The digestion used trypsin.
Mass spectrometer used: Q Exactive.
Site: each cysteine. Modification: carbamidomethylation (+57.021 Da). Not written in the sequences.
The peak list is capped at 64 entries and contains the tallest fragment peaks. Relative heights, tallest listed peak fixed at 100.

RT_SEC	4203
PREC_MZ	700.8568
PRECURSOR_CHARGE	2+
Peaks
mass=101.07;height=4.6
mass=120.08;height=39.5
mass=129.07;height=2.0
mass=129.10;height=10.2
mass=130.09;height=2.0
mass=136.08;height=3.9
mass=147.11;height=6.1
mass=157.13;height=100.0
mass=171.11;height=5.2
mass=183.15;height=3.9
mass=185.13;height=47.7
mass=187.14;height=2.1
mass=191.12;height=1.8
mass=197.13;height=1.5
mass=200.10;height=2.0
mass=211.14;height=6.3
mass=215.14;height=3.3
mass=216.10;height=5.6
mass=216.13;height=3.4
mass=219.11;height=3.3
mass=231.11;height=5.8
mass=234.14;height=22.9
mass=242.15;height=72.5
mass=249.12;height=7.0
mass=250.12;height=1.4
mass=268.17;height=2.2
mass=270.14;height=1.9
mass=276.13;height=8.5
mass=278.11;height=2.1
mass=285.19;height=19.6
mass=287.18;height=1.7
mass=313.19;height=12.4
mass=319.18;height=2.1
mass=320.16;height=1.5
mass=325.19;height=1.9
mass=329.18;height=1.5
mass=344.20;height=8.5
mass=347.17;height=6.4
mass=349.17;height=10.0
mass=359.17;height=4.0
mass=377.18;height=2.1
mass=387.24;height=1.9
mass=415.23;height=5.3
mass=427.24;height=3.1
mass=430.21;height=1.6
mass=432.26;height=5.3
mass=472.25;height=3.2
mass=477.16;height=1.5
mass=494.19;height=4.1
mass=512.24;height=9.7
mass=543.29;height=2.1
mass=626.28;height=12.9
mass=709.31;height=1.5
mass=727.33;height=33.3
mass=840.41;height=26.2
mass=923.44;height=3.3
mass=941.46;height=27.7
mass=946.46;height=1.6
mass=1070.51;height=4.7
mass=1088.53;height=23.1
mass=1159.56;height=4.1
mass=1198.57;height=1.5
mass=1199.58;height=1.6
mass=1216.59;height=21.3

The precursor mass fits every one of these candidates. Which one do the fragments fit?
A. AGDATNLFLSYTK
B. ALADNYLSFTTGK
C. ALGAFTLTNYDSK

ALGAFTLTNYDSK, candidate C.

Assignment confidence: 0.99
Explained peaks: 101.07 internal GA-CO, 120.08 imm(F), 129.07 internal GA, 129.10 y1-H2O+, 130.09 y1-NH3+, 136.08 imm(Y), 147.11 y1+, 157.13 a2+, 171.11 internal LG, 185.13 b2+, 187.14 internal TL-CO, 191.12 internal AF-CO, 197.13 internal TL-H2O, 215.14 internal TL, 216.10 internal TN, 216.13 y2-H2O+, 219.11 internal AF, 231.11 internal FT-H2O, 234.14 y2+, 242.15 b3+, 249.12 internal FT, 250.12 internal NY-CO, 276.13 internal GAF, 278.11 internal NY, 285.19 a4+, 313.19 b4+, 320.16 internal AFT, 329.18 internal LTN, 349.17 y3+, 377.18 internal GAFT, 494.19 internal TNYD, 512.24 y4+, 543.29 b6-H2O+, 626.28 y5+, 709.31 y6-H2O+, 727.33 y6+, 840.41 y7+, 923.44 y8-H2O+, 941.46 y8+, 1070.51 y9-H2O+, 1088.53 y9+, 1159.56 y10+, 1198.57 y11-H2O+, 1199.58 y11-H2O+ 13C, 1216.59 y11+